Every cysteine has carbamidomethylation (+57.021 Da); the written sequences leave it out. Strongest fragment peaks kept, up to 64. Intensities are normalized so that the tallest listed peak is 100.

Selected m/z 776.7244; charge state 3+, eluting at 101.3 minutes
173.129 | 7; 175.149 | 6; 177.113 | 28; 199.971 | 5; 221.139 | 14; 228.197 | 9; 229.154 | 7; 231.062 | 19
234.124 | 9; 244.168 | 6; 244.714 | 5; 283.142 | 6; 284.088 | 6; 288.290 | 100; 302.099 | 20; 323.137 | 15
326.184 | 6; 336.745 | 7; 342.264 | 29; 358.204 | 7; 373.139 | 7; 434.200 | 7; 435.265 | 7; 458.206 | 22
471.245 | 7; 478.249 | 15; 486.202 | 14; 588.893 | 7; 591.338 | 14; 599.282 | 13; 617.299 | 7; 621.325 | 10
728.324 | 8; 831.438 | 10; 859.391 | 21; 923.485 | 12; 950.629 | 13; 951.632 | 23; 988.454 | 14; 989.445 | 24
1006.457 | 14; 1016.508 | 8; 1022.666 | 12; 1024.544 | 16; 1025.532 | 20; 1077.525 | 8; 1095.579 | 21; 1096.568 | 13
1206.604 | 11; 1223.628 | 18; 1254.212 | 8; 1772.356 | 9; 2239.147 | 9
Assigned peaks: 478.249 (y4), 591.338 (y5), 923.485 (y8), 1024.544 (y9), 1095.579 (y10), 1223.628 (y11), 859.391 (b7), 1006.457 (b8), 1206.604 (y11-NH3), 323.137 (b3-NH3), 486.202 (b4-NH3), 599.282 (b5-NH3), 728.324 (b6-NH3), 988.454 (b8-H2O), 989.445 (b8-NH3)
Leading candidate: QPNYLENFVQATFNALTTEK, 0.90
Modifications: none
Calculated mass: 2327.1434 Da
Matched intensity: 31%
Bond coverage: 8 of 19
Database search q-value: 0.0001
Measured neutral mass: 2327.151 Da
Order not fixed by the main ion series: Q1-N7, F13-A15, T17-K20

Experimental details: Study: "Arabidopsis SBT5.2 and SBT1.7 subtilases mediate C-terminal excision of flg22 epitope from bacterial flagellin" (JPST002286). Conditions of this sample: organism: Arabidopsis thaliana; strain: Columbia; material: submerged culture medium; genotype: wild type; medium: B5 liquid medium with 1% sucrose; extract: Lys-C/trypsin digest. The protease here was trypsin. These are HCD spectra acquired on Q Exactive.